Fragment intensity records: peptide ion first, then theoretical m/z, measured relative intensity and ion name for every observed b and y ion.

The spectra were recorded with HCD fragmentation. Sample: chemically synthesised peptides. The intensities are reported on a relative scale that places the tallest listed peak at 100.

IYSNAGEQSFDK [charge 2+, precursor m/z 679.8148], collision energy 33
147.113	14	y1
262.140	20	y2
277.155	33	b2
364.187	7	b3
409.208	15	y3
496.240	40	y4
549.267	4	b5
606.288	5	b6
624.299	21	y5
753.341	12	y6
810.363	55	y7
863.389	2	b8
881.400	35	y8
950.421	3	b9
995.443	22	y9
1082.475	100	y10
1097.490	15	b10
1245.538	18	y11

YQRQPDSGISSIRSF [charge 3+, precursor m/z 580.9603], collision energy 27
166.086	2	y1
253.118	1	y2
288.648	2	b4++
292.129	6	b2
305.171	1	y5++
348.687	7	y6++
394.688	12	b6++
405.229	2	y7++
409.219	6	y3
438.204	7	b7++
448.230	3	b3
466.715	19	b8++
522.303	12	y4
523.257	10	b9++
566.773	5	b10++
576.289	9	b4
583.296	5	y11++
609.336	27	y5
696.367	100	y6
725.376	19	y13++
744.881	1	b13++
788.369	7	b6
789.405	7	y14++
809.452	6	y7
866.473	8	y8
875.401	3	b7
932.422	29	b8
953.505	8	y9
1045.506	5	b9
1068.532	1	y10

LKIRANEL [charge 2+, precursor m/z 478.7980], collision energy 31
132.102	12	y1
242.186	10	b2
413.251	14	b7++
422.256	35	y7++
602.326	21	y5
696.452	12	b6
715.410	100	y6
825.494	19	b7
843.505	27	y7

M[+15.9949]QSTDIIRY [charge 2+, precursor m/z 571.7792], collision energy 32
182.081	12	y1
276.101	23	b2
338.182	19	y2
363.133	7	b3
434.232	2	y7++
451.266	24	y3
481.242	2	b8++
564.350	27	y4
579.208	2	b5
679.377	26	y5
780.425	43	y6
867.457	100	y7
961.477	2	b8
995.516	12	y8

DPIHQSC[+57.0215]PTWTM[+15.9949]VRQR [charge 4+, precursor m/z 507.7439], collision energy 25
213.087	3	b2
326.171	1	b3
339.664	5	b6++
397.541	32	y9+++
403.719	7	y6++
419.679	8	b7++
450.885	2	y10+++
463.230	2	b4
496.758	28	y7++
518.729	1	b9++
547.282	14	y8++
568.268	6	y13+++
591.289	4	b5
595.809	100	y9++
605.963	9	y14+++
638.314	2	y15+++
675.824	3	y10++
678.321	9	b6
719.340	1	y11++
838.351	8	b7

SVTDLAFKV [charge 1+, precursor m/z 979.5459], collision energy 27
187.108	7	b2
246.181	27	y2
288.155	5	b3
393.250	60	y3
403.182	31	b4
464.287	59	y4
516.266	35	b5
577.371	43	y5
587.304	100	b6
692.398	14	y6
734.372	72	b7
793.445	27	y7
862.467	21	b8

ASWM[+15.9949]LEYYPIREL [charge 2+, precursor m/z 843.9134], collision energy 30
159.076	2	b2
345.156	15	b3
417.246	19	y3
492.191	19	b4
530.330	4	y4
605.275	7	b5
627.382	100	y5
734.318	5	b6
764.879	3	y11++
790.446	53	y6
897.381	4	b7
953.509	58	y7
1060.444	1	b8
1082.552	54	y8
1195.636	50	y9
1342.671	11	y10
1528.750	1	y11

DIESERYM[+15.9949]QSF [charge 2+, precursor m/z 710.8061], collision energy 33
166.086	86	y1
229.118	100	b2
253.118	59	y2
358.161	23	b3
381.177	8	y3
445.193	4	b4
447.204	1	b7++
528.212	3	y4
532.229	2	y8++
628.267	2	b10++
730.337	25	b6
847.377	9	y6
893.400	12	b7
976.419	16	y7
1040.435	27	b8
1063.451	30	y8
1168.494	11	b9
1192.494	29	y9
1255.526	3	b10

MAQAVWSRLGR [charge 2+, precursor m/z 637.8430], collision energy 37
175.119	59	y1
203.085	36	b2
232.140	13	y2
331.143	100	b3
345.224	23	y3
387.722	17	y6++
402.181	71	b4
437.256	12	y7++
472.775	24	y8++
501.249	13	b5
536.804	53	y9++
572.323	67	y10++
588.358	17	y5
774.437	37	y6
873.505	19	y7
930.461	10	b8
944.542	23	y8
1100.567	17	b10

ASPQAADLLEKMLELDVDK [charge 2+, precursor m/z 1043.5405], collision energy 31
147.113	9	y1
159.076	1	b2
262.140	21	y2
361.208	18	y3
384.188	8	b4
455.225	13	b5
476.235	15	y4
526.262	6	b6
589.319	15	y5
641.289	5	b7
718.362	12	y6
754.373	7	b8
816.432	3	y14++
831.446	11	y7
851.950	8	y15++
863.440	1	b16++
867.457	6	b9
915.979	2	y16++
962.486	12	y8
964.506	100	y17++
996.500	5	b10
1008.022	9	y18++
1090.581	12	y9
1219.624	14	y10
1255.635	4	b12
1332.708	12	y11
1368.719	4	b13
1445.792	10	y12
1497.762	3	b14
1560.819	9	y13
1631.856	8	y14
1702.893	4	y15
1725.873	1	b16

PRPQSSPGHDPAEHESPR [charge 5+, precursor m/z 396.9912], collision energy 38
136.589	3	y2++
175.119	48	y1
240.140	2	b4++
254.161	100	b2
272.172	33	y2
283.656	4	b5++
313.156	38	y5++
327.172	9	b6++
351.214	2	b3
359.204	68	y3
377.678	4	y6++
404.209	3	b8++
413.196	12	y7++
461.723	30	y8++
472.738	2	b9++
479.272	16	b4
488.246	79	y4
519.236	3	y9++
530.252	13	b10++
566.305	10	b5
625.305	58	y5
653.337	17	b6
754.348	28	y6
807.411	13	b8
825.385	33	y7
922.438	47	y8
1037.465	3	y9